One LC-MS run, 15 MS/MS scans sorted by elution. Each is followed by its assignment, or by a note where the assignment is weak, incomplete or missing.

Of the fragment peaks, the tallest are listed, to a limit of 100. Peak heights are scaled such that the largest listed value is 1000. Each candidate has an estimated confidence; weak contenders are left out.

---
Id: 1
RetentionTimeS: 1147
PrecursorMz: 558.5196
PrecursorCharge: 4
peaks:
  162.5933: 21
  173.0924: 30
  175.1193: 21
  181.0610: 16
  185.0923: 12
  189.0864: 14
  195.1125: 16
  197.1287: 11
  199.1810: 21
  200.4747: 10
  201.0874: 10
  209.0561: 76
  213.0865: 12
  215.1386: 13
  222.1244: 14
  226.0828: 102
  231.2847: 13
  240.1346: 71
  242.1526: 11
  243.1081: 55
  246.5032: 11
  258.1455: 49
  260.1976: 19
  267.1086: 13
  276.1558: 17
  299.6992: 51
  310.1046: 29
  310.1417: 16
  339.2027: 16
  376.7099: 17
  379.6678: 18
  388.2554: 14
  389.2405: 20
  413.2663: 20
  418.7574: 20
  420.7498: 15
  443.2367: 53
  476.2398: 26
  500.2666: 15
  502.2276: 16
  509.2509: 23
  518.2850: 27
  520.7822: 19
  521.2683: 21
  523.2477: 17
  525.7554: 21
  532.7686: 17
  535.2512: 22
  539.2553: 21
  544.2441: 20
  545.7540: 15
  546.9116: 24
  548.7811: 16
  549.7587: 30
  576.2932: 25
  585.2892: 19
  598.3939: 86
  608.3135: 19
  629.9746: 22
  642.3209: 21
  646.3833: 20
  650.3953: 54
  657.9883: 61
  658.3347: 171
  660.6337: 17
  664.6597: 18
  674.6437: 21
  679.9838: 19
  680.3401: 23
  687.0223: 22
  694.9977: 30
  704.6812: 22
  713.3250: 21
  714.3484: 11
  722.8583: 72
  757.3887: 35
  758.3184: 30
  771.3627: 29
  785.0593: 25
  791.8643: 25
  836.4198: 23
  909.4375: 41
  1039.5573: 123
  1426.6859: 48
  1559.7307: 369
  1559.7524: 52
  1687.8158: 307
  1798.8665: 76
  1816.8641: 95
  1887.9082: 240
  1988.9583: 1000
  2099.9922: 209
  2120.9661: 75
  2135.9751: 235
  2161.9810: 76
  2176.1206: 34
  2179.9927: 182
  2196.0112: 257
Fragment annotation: y2 +EK (276.1558) | y3 +L (389.2405) | y4 +E (518.2850) | y5 +K (646.3833) | y8 +HQQ (1039.5573) | y10(2+) +FE (658.3347) | y11(2+) +E (722.8583) | y12 +D (1559.7307) | y13 +K (1687.8158) | y14 +E (1816.8641) | y15 +A (1887.9082) | y15(3+) (629.9746) | y16 +T (1988.9583) | b2 +NQ (243.1081) | b5 +TAE (544.2441) | y2-H2O (258.1455) | y4-H2O (500.2666) | y7-NH3(2+) (443.2367) | y9-NH3(2+) (576.2932) | y11-H2O (1426.6859) | y11-NH3(2+) (714.3484) | y12-H2O(2+) (771.3627) | y14-H2O (1798.8665) | y17-NH3 (2099.9922) | b2-NH3 (226.0828) | internal TA (173.0924) | internal AE (201.0874) | internal EH (267.1086)
Rank 1: NQTAEKDEFEHQQKELEK
Probability correct: 99%
Also possible: none found
Explained intensity: 57%

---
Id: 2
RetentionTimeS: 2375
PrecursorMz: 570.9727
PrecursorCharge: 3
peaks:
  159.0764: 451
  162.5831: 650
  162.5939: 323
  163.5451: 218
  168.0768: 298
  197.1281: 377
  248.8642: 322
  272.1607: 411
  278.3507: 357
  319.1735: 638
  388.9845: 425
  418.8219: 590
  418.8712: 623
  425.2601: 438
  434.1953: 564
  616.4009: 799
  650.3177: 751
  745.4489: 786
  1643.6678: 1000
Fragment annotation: y5 (616.4009) | y6 +E (745.4489) | b2 +TG (159.0764) | b3 +L (272.1607)
Rank 1: TGLIKGS(+79.97)GTAEVELKK
Probability correct: 60%
Also possible: TGLIKGSGT(+79.97)AEVELKK (25%)
The site of the modification is ambiguous.

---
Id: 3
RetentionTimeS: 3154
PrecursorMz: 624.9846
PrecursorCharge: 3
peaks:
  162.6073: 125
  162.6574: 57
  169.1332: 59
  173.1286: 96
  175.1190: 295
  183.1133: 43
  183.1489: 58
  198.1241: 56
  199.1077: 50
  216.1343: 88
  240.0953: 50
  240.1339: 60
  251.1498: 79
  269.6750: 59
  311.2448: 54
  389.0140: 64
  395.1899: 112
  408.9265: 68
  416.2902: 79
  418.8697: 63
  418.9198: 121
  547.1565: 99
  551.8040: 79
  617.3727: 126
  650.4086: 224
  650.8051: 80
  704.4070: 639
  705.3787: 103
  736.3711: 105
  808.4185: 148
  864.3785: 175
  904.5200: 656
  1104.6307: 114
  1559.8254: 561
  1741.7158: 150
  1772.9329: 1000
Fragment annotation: y1 +R (175.1190) | y5 (617.3727) | y6 +S (704.4070) | y8 +SL (904.5200) | y10 +SI (1104.6307) | b2 +SK (216.1343) | y15-H3PO4 (1559.8254) | b2-H2O (198.1241) | b2-NH3 (199.1077)
Rank 1: SKS(+79.97)DATVSISLSSNLKR
Probability correct: 45%
Also possible: SKSDAT(+79.97)VSISLSSNLKR (25%); S(+79.97)KSDATVSISLSSNLKR (10%); SKSDATVS(+79.97)ISLSSNLKR (10%)
The site of the modification is ambiguous.

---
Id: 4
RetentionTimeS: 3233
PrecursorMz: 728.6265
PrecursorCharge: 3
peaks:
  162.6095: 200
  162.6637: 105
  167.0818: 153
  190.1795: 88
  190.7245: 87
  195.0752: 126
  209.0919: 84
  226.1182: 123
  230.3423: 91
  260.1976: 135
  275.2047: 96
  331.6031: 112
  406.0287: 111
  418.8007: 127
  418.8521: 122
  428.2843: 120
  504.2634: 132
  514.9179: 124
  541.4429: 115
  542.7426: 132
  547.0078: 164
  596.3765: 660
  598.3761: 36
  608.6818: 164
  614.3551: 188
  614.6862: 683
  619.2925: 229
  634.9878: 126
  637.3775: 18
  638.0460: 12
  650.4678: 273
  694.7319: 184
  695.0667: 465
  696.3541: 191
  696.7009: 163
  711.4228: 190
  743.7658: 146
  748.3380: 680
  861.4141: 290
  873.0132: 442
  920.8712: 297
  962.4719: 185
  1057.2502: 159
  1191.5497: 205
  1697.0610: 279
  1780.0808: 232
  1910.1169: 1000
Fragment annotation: y2 +IK (260.1976) | y4 +ED (504.2634) | y5 +D (619.2925) | y6 +E (748.3380) | y7 +I (861.4141) | y8 +T (962.4719) | b2-NH3 (226.1182)
Rank 1: NKES(+79.97)TES(+79.97)ANTTIEDEDIK
Probability correct: 25%
Also possible: NKEST(+79.97)ES(+79.97)ANTTIEDEDIK (15%); NKES(+79.97)T(+79.97)ESANTTIEDEDIK (10%); NKES(+79.97)T(+79.97)ESANTTIEDEDLK (10%)

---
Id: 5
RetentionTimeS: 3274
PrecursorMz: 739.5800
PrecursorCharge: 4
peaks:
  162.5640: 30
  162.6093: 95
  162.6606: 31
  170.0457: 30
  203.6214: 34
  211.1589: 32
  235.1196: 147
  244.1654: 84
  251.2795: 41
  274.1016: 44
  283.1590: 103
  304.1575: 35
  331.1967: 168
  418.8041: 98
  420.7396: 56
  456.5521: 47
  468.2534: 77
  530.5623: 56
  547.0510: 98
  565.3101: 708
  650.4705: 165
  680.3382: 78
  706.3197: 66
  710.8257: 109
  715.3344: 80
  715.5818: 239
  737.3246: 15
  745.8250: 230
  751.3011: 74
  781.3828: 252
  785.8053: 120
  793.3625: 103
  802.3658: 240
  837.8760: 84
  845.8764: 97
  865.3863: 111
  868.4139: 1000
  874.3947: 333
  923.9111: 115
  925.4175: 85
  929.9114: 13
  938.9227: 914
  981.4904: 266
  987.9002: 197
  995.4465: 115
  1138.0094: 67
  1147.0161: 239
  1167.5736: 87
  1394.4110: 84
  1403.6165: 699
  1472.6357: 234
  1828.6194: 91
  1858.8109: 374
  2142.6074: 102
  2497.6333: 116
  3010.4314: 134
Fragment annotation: y2 +PK (244.1654) | y3 +S (331.1967) | y4 +H (468.2534) | y5 +P (565.3101) | y5(2+) (283.1590) | y6 +D (680.3382) | y7 +T (781.3828) | y8 +S (868.4139) | y9 +L (981.4904) | y11 +GE (1167.5736) | y17(2+) (925.4175) | b13(2+) (751.3011) | b18(2+) (987.9002) | b13-H3PO4 (1403.6165) | b14-H3PO4(2+) (745.8250) | b14-H2O(2+) (785.8053) | b15-H3PO4(2+) (802.3658) | b16-H3PO4(2+) (845.8764) | b17-H3PO4(2+) (874.3947) | b18-H3PO4(2+) (938.9227) | b19-H3PO4(2+) (995.4465) | b22-H3PO4(2+) (1147.0161) | internal PH (235.1196) | internal SGE (274.1016)
Rank 1: SSSRDSNRESIS(+79.97)DSLSGELSTDPHSPK
Probability correct: 40%
Also possible: S(+79.97)SSRDSNRESISDSLSGELSTDPHSPK (15%); SSSRDSNRES(+79.97)ISDSLSGELSTDPHSPK (15%); SS(+79.97)SRDSNRESISDSLSGELSTDPHSPK (10%)
The site of the modification is ambiguous.

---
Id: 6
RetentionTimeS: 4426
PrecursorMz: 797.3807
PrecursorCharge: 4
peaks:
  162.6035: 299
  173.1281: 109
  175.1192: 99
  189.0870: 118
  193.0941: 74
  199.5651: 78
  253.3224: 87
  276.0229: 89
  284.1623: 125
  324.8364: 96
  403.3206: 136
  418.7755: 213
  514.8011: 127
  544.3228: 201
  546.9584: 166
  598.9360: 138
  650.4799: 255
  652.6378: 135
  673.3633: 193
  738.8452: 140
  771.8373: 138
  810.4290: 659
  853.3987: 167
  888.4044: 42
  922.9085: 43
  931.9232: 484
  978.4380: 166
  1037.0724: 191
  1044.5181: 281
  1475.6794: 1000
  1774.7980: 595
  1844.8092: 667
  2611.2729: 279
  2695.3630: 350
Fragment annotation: y1 +R (175.1192) | y5 (544.3228) | y6 +E (673.3633) | y7 +H (810.4290) | y9 +AY (1044.5181) | y13 (1475.6794) | y15(2+) +TE (853.3987) | b2 +ST (189.0870) | b10(2+) (514.8011) | y16-H2O (1774.7980) | y16-NH3(2+) (888.4044)
Rank 1: STSKPLISITAQS(+79.97)STESTQDAYHEGQLAR
Probability correct: 30%
Also possible: STSKPLISITAQSS(+79.97)TESTQDAYHEGQLAR (20%); STSKPLIS(+79.97)ITAQSSTESTQDAYHEGQLAR (15%); STS(+79.97)KPLISITAQSSTESTQDAYHEGQLAR (15%)
The site of the modification is ambiguous.

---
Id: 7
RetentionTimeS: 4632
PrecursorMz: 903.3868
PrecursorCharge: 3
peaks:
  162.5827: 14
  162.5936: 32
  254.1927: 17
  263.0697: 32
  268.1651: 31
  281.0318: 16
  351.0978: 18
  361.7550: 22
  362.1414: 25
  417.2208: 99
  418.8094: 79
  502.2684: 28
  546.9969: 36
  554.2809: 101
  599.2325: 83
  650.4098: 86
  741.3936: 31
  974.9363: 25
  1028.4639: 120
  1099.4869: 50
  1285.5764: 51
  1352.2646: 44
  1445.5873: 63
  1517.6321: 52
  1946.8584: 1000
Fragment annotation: y4 (417.2208) | y5 +H (554.2809) | y10 (1028.4639) | y11 +A (1099.4869) | y13 +GE (1285.5764) | y14 +C(+57.02) (1445.5873) | y19 (1946.8584) | b6-CH4SO (599.2325) | internal DM(+15.99) (263.0697) | internal PGL (268.1651) | internal PGLYA (502.2684)
Rank 1: DGEDM(+15.99)VVPGLYAC(+57.02)GEAGC(+57.02)ASVHGANR
Probability correct: 90%
Also possible: none found
Explained intensity: 77%

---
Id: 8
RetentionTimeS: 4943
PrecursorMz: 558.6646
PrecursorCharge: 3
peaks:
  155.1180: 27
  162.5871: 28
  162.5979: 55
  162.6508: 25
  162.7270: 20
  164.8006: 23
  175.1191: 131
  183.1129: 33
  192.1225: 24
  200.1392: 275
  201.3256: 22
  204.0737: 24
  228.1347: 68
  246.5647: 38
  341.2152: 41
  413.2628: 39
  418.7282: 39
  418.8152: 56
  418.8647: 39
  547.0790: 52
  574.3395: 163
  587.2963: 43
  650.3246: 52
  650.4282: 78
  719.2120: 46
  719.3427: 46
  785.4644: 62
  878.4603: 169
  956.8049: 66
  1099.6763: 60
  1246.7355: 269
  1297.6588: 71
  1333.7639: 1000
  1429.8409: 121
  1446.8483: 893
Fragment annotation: y1 +R (175.1191) | y7 (785.4644) | y10(2+) +AYK (574.3395) | y11 +V (1246.7355) | y12 +S (1333.7639) | y13 +L (1446.8483) | b2 +NL (228.1347) | b3 +L (341.2152) | y13-NH3 (1429.8409) | a2 (200.1392)
Rank 1: NLLSVAYKNVIGARR
Probability correct: 90%
Also possible: none found
Explained intensity: 72%

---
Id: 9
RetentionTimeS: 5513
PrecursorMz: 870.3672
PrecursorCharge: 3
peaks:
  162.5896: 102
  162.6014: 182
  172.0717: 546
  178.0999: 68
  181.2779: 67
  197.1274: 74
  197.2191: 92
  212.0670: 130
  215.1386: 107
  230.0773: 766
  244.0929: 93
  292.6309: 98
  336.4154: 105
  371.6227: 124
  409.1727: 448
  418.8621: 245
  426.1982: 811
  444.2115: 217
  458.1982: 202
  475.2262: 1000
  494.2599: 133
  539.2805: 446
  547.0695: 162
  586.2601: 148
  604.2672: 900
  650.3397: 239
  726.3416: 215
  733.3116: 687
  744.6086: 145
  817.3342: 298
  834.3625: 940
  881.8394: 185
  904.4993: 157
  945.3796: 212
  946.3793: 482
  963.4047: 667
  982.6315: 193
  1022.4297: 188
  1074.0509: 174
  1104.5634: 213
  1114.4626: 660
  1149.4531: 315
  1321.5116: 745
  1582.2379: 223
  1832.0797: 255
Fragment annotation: y4 (475.2262) | y5 +E (604.2672) | y6 +E (733.3116) | y7 +T (834.3625) | y8 +E (963.4047) | y10 +GE (1149.4531) | y12 +GD (1321.5116) | b2 +DN (230.0773) | b4 +LT (444.2115) | y2-H2O (244.0929) | y4-NH3 (458.1982) | y5-H2O (586.2601) | y7-NH3 (817.3342) | y7-NH3(2+) (409.1727) | y8-H2O (945.3796) | y8-NH3 (946.3793) | b2-H2O (212.0670) | b4-H2O (426.1982) | b5-H2O (539.2805) | b6-NH3 (726.3416) | internal LT-H2O (197.1274) | internal LT (215.1386)
Rank 1: DNLTLWTSDNQGDGEETEEGREN
Probability correct: 90%
Also possible: none found
Explained intensity: 68%

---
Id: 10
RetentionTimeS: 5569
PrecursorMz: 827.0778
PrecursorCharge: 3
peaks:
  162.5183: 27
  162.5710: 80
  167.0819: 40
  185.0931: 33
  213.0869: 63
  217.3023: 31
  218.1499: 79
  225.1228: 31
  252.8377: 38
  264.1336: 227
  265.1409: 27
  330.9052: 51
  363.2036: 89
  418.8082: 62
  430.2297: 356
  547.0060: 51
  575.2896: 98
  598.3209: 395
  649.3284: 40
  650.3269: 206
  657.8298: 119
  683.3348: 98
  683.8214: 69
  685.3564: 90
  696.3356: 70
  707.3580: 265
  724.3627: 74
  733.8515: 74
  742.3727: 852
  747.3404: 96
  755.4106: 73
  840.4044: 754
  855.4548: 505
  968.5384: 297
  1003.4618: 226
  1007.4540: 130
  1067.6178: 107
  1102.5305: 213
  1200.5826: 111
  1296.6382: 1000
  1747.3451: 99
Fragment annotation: y2 +AK (218.1499) | y4 +PD (430.2297) | y6 +PA (598.3209) | y7 +S (685.3564) | y8 +G (742.3727) | y9 +L (855.4548) | y10 +I (968.5384) | y11 +V (1067.6178) | y8-H2O (724.3627) | b2-H2O (225.1228) | b12-H3PO4(2+) (657.8298) | b13-H3PO4(2+) (707.3580) | b13-H2O(2+) (747.3404) | internal SP-H2O (167.0819) | internal SP (185.0931) | internal PD (213.0869)
Rank 1: ELDKRAS(+79.97)GQAFEVILGSPAPDAK
Probability correct: 90%
Also possible: none found
Explained intensity: 46%

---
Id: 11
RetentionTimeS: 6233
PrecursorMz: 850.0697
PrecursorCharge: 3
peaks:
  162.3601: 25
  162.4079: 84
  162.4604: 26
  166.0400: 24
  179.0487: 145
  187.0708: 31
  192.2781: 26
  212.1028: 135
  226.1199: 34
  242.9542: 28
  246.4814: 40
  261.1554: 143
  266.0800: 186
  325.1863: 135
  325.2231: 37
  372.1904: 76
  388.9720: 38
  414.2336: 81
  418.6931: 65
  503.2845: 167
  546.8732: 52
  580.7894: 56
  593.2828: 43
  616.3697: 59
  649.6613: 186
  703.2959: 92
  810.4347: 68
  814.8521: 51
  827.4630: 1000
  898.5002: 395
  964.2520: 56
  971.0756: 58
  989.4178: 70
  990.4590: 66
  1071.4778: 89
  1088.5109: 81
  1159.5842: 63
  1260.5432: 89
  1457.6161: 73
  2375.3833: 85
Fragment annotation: y2 +NK (261.1554) | y4 +LE (503.2845) | y5 +I (616.3697) | y7 +PN (827.4630) | y7(2+) (414.2336) | y8 +A (898.5002) | b6 (703.2959) | b9 +ATN (989.4178) | b10 +V (1088.5109) | b12 +GD (1260.5432) | y3-H2O (372.1904) | y7-NH3 (810.4347) | b10-NH3 (1071.4778) | internal DA (187.0708) | internal PN (212.1028) | internal PNI (325.1863)
Rank 1: (-17.03)-QKYGQDATNVGDEGGFAPNILENK
Probability correct: 90%
Also possible: none found
Explained intensity: 64%

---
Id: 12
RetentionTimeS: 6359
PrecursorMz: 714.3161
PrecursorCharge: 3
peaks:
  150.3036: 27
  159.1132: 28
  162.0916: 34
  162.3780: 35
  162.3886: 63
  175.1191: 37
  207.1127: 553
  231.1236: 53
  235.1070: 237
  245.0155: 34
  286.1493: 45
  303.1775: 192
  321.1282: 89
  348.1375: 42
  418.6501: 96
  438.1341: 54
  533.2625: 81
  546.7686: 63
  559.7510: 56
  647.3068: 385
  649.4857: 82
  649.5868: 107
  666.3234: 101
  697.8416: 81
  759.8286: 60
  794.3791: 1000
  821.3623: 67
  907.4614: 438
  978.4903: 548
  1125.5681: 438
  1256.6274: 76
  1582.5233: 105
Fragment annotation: y1 +R (175.1191) | y2 +Q (303.1775) | y4 +TE (533.2625) | y5 +N (647.3068) | y6 +F (794.3791) | y7 +I (907.4614) | y8 +A (978.4903) | y9 +F (1125.5681) | b2 +SF (235.1070) | y2-NH3 (286.1493) | b3-H2O (348.1375) | a2 (207.1127)
Rank 1: SFMS(+79.97)SKHMFAIFNTEQR
Probability correct: 55%
Also possible: SFMSS(+79.97)KHMFAIFNTEQR (35%); S(+79.97)FMSSKHMFAIFNTEQR (5%)
The site of the modification is ambiguous.

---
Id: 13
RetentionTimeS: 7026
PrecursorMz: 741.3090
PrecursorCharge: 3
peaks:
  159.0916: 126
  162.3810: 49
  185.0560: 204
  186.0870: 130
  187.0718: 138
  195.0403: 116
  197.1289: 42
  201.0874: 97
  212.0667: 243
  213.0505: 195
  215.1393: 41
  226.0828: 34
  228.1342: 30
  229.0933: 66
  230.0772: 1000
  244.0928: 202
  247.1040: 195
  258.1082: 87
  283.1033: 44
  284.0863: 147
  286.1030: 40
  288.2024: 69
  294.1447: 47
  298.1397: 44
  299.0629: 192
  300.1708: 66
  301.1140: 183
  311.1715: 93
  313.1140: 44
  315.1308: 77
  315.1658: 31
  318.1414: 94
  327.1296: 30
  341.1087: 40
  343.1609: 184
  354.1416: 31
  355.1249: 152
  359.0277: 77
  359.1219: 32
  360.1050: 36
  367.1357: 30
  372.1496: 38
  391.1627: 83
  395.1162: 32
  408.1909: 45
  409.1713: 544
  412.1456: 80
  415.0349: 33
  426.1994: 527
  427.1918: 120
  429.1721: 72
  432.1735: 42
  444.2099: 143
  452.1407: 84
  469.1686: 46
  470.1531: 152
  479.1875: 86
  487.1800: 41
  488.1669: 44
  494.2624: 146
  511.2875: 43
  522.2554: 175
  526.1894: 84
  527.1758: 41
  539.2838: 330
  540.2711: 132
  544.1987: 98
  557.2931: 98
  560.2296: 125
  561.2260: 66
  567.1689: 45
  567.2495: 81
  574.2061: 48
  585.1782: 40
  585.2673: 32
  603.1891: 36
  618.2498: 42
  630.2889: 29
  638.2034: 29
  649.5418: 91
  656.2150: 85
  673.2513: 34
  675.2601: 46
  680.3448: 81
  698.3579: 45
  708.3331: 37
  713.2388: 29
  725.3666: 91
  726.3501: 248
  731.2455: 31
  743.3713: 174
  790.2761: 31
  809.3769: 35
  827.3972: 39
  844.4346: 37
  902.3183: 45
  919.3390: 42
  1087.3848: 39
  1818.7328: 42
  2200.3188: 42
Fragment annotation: y2 +NN (247.1040) | y3 +A (318.1414) | y6 +GGE (561.2260) | b2 +DN (230.0772) | b3 +L (343.1609) | b4 +T (444.2099) | b5 +L (557.2931) | b6 +W (743.3713) | y2-H2O (229.0933) | y3-NH3 (301.1140) | y4-H2O (429.1721) | y5-NH3 (487.1800) | y6-NH3 (544.1987) | y9-H2O (902.3183) | b2-H2O (212.0667) | b2-NH3 (213.0505) | b4-H2O (426.1994) | b5-H2O (539.2838) | b5-NH3 (540.2711) | b6-H2O (725.3666) | b6-NH3 (726.3501) | b7-NH3 (827.3972) | a3 (315.1658) | internal AN (186.0870) | internal EG (187.0718) | internal LT-H2O (197.1289) | internal EA (201.0874) | internal LT (215.1393) | internal NL (228.1342) | internal DQ (244.0928) | internal GEA (258.1082) | internal LW (300.1708) | internal EAN (315.1308) | internal QDD (359.1219) | internal DDE (360.1050) | internal DQQ (372.1496) | internal TSDQ (432.1735) | imm(W) (159.0916)
Rank 1: DNLTLWTSDQQDDEGGEANN
Probability correct: 90%
Also possible: none found
Explained intensity: 55%

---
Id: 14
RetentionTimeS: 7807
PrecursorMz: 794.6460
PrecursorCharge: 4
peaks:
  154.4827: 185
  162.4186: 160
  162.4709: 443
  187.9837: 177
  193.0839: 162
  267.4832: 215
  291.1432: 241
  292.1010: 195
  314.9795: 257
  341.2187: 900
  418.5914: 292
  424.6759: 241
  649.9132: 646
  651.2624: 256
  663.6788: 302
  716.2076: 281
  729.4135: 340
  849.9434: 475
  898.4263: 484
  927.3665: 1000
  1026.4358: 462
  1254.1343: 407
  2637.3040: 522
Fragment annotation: y3 +PPK (341.2187) | y7 (729.4135) | y17(2+) (898.4263) | b6 (651.2624) | b8 +FE (927.3665) | b9 +V (1026.4358) | y23-H2O(2+) (1254.1343)
Rank 1: RAS(+79.97)GQAFEVILKPPS(+79.97)PVSDVAHSITSPPK
Probability correct: 40%
Also possible: RAS(+79.97)GQAFEVILKPPSPVS(+79.97)DVAHSITSPPK (10%)
The site of the modification is ambiguous.

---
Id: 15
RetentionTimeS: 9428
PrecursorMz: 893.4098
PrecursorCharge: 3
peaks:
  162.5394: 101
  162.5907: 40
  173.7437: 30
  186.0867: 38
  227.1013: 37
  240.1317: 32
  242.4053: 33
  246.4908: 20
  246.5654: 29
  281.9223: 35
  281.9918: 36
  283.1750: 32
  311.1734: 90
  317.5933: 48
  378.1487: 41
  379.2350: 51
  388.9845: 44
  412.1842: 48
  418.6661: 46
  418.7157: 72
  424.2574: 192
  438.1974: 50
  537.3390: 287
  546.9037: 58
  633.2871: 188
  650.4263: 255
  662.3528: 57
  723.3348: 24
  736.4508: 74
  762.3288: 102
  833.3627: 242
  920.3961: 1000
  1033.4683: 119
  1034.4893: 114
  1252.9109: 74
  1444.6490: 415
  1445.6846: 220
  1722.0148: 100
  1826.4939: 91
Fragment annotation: y5 (633.2871) | y6 +E (762.3288) | y7 +A (833.3627) | y8 +S (920.3961) | y9 +L (1033.4683) | y13 (1444.6490) | b3-H3PO4 (240.1317) | b4-H3PO4 (311.1734) | b5-H3PO4 (424.2574) | b6-H3PO4 (537.3390) | b7-H3PO4 (650.4263) | internal GQ (186.0867) | internal PE (227.1013) | internal PEGQ (412.1842)
Rank 1: GIS(+79.97)ALLLNQEDPEGQLSAEEEEAR
Probability correct: 90%
Also possible: none found
Explained intensity: 67%

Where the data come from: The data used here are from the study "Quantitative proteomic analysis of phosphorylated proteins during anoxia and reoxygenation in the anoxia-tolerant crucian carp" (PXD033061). Organism: Carassius carassius. Sample details: material: brain; extract: phosphopeptides (TiO2 enrichment). For digestion, trypsin was used. Which instrument? Q Exactive.